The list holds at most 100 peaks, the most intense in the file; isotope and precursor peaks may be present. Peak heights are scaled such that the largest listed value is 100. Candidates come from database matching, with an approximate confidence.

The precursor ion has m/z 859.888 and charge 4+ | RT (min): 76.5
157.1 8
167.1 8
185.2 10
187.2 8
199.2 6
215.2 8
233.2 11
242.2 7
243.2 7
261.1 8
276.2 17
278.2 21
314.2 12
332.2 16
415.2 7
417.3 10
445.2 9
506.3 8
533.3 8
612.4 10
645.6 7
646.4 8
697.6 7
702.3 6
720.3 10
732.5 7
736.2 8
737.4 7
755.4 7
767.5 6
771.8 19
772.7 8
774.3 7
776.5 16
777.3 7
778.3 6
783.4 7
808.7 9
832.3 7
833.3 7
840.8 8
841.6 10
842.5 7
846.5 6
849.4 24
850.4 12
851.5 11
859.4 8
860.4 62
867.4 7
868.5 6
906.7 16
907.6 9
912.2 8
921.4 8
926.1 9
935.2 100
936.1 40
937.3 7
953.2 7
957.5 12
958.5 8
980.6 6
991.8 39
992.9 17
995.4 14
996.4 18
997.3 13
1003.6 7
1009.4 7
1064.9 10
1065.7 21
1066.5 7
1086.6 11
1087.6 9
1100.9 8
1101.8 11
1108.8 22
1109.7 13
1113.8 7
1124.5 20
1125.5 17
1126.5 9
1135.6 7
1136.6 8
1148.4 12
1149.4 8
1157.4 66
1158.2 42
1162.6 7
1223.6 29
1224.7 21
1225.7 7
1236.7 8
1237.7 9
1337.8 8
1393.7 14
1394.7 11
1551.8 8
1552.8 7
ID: C(gsh)PETLFQPSFIGMESAGIHETTYNSIMK
Certainty: high, 85%
Alternative assignments: none found
Molecular formula: C148H226N36O50S4
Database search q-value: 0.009
Order taken from the database: C1-P2, E3-T4, S15-A16, G17-I18, Y23-I26, M27-K28
Assignments: {"935.2": "y(17) 2+", "1157.4": "y(21) 2+", "991.8": "y(18) 2+", "1223.6": "y(10)", "849.4": "b(5)", "1108.8": "y(20) 2+", "1224.7": "y(10) 13C", "278.2": "y(2)", "1124.5": "b(7)", "771.8": "y(21) 3+", "996.4": "b(6)", "1125.5": "b(7) 13C", "906.7": "y(16) 2+", "776.5": "y(14) 2+", "1393.7": "y(12)", "997.3": "b(6) 13C", "957.5": "y(8)", "850.4": "b(5) 13C", "1086.6": "y(9)", "1394.7": "y(12) 13C", "612.4": "y(10) 2+", "1064.9": "y(19) 2+", "1087.6": "y(9) 13C", "926.1": "y(17)-H2O 2+", "1551.8": "y(14)", "840.8": "y(15) 2+", "736.2": "b(4)", "261.1": "y(2)-NH3", "506.3": "b(2)", "958.5": "y(8) 13C", "697.6": "y(12) 2+", "755.4": "y(6)", "1552.8": "y(14) 13C", "767.5": "y(14)-H2O 2+"}

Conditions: Sample from Homo sapiens. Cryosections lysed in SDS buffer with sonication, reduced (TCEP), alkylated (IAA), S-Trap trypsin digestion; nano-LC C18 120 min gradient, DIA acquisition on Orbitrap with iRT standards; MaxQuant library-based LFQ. Experimental condition: material: skeletal muscle biopsy; clinical group: healthy (no neuromuscular disorder); extract: whole tissue protein lysate, tryptic digest. The digest was prepared with trypsin. Fragmentation was carried out by HCD, with Orbitrap Fusion Lumos as the instrument. MS2 resolution: low (0.5 m/z tolerance).